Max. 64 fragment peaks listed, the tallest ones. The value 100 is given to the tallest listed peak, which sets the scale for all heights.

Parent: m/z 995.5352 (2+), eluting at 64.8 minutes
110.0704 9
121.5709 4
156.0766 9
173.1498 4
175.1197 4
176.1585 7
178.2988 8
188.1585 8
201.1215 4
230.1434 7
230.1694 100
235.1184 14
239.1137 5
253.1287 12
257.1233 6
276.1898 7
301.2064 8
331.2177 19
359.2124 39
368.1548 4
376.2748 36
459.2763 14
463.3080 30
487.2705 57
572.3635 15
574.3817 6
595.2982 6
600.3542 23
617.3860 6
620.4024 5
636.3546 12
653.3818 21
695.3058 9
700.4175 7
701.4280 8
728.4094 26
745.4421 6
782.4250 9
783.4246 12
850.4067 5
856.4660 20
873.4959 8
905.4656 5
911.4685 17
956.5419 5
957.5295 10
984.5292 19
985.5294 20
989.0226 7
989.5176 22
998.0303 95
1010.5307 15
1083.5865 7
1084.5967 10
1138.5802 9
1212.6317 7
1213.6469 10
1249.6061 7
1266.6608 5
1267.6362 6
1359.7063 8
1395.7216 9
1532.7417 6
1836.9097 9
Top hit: [TMT6plex]-EQLQQQVEEWSK[TMT6plex] (0.99)
Molecular formula: C82[13C]8H142N20[15N]2O28
Monoisotopic mass: 1989.0573 Da
Intensity explained: 50%
Bonds covered: 10 of 11
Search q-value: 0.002
Protein: Transport and Golgi organization protein 1 homolog (Mia3, Q8BI84)
Position in protein: 1388-1399
Neutral mass: 1989.056 Da
Annotated peaks: 230.1694 -> tag ion, 331.2177 -> a1, 359.2124 -> b1, 376.2748 -> y1, 459.2763 -> a2, 463.3080 -> y2, 487.2705 -> b2, 572.3635 -> a3, 600.3542 -> b3, 700.4175 -> a4, 728.4094 -> b4, 856.4660 -> b5, 984.5292 -> b6, 985.5294 -> b6 isotope, 989.5176 -> y6-NH3, 1083.5865 -> b7, 1212.6317 -> b8

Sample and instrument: Organisms in this study: Homo sapiens and Mus musculus. The digestion used trypsin. Dissociation method: HCD.